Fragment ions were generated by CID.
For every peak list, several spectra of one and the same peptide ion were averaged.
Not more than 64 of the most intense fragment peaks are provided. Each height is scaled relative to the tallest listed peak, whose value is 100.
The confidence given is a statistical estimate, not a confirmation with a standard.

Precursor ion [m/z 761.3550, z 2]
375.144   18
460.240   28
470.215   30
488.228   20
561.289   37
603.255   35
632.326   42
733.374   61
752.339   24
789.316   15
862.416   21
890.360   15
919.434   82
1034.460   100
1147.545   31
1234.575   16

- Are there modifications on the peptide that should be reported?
  Negative.

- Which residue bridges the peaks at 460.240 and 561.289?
  Gap: 101.049 | Match: threonine (T) | Residue mass: 101.048

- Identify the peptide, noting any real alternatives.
  TDASLDGETATSTPR
P(correct): 0.99

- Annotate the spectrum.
  1034.460 is y10 | 919.434 is y9 | 733.374 is y7 | 632.326 is y6 | 561.289 is y5 | 603.255 is b6 | 1147.545 is y11 | 470.215 is b5-H2O | 460.240 is y4 | 752.339 is parent-H2O++ | 862.416 is y8 | 488.228 is b5 | 375.144 is b4 | 1234.575 is y12 | 890.360 is b9 | 789.316 is b8

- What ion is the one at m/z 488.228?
  m/z 488.228 is labelled b5, which refers to the first 5 residues (TDASL), charge 1+.

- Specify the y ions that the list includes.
  y4, y5, y6, y7, y8, y9, y10, y11 and y12.

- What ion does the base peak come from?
  You are looking at y10 at m/z 1034.460, which corresponds to the last 10 residues (DGETATSTPR), charge 1+.